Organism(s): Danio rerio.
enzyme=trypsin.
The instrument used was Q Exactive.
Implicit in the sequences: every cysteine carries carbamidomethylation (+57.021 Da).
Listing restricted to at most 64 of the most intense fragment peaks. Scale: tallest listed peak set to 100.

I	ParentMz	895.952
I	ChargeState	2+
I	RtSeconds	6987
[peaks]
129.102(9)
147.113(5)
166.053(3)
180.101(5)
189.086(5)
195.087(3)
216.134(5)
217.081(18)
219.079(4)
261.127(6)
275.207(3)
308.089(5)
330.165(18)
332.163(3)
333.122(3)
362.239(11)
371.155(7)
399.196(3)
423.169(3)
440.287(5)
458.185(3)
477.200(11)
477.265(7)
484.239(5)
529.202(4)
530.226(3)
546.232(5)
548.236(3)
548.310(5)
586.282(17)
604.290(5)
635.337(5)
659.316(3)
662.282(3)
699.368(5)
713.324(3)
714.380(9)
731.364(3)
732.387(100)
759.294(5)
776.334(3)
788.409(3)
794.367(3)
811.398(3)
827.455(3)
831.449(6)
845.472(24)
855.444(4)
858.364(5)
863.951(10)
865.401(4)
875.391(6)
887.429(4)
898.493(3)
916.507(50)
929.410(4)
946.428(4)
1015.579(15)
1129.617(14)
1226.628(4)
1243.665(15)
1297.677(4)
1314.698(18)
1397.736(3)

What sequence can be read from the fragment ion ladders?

A neutral mass of 1789.889 Da follows from the precursor at m/z 895.952 with charge 2+.

y ions read from the C-terminal end; the starting point is water plus a proton (19.018):
y1 147.113: +128.095 = K
y2 275.207: +128.094 = K
y3 362.239: +87.032 = S
y4 477.265: +115.026 = D
y6 635.337: +158.072 = a gap that fits A + S, or G + T (order open)
y7 732.387: +97.050 = P
y8 845.472: +113.085 = L/I
y9 916.507: +71.035 = A
y10 1015.579: +99.072 = V
y11 1129.617: +114.038 = N
y12 1243.665: +114.048 = N
y13 1314.698: +71.033 = A
From the final y ion to the full peptide (MH+): 476.20 = a gap, not read here

Series: b; read from: N-terminus; start: a proton (1.007):
b2 217.081: +216.074 = a gap that fits D + T, or E + S (order open)
b3 330.165: +113.084 = L/I
b4 477.200: +147.035 = M(+15.99)
b5 548.236: +71.036 = A
b6 662.282: +114.046 = N
b8 875.391: +213.109 = a gap that fits G + R, or N + V (order open)
b9 946.428: +71.037 = A

The steps fix <gap 216.074>LM(+15.99)ANNVALP<gap 158.072>DSKK, where a mass stands for residues that they leave open. L = Leu or Ile.

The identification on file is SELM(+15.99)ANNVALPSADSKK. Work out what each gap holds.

216.074 = SE (calculated 216.075)
158.072 = SA (calculated 158.069)
Total: 1789.888 Da calculated, 1789.889 Da from the precursor.

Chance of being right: 99%
Fragment annotation:
147.11	y1 +K
275.21	y2 +K
362.24	y3 +S
477.27	y4 +D
635.34	y6 +SA
732.39	y7 +P
845.47	y8 +L
916.51	y9 +A
1015.58	y10 +V
1129.62	y11 +N
1243.67	y12 +N
1314.70	y13 +A
731.36	y14++ +M(+15.99)
217.08	b2 +SE
330.17	b3 +L
477.20	b4 +M(+15.99)
548.24	b5 +A
662.28	b6 +N
875.39	b8 +NV
946.43	b9 +A
129.10	y1-H2O
714.38	y7-H2O
827.46	y8-H2O
898.49	y9-H2O
1226.63	y12-NH3
1297.68	y13-NH3
1397.74	y14-CH4SO
699.37	y14-CH4SO++
484.24	b5-CH4SO
530.23	b5-H2O
759.29	b7-NH3
811.40	b8-CH4SO
858.36	b8-NH3
929.41	b9-NH3
189.09	a2
863.95	precursor-CH4SO++
887.43	precursor-NH3++
216.13	int(SK)
219.08	int(M(+15.99)A)
261.13	int(LM(+15.99))
332.16	int(LM(+15.99)A)
333.12	int(M(+15.99)AN)
371.16	int(PSAD)
399.20	int(ANNV)
458.19	int(PSADS)
586.28	int(PSADSK)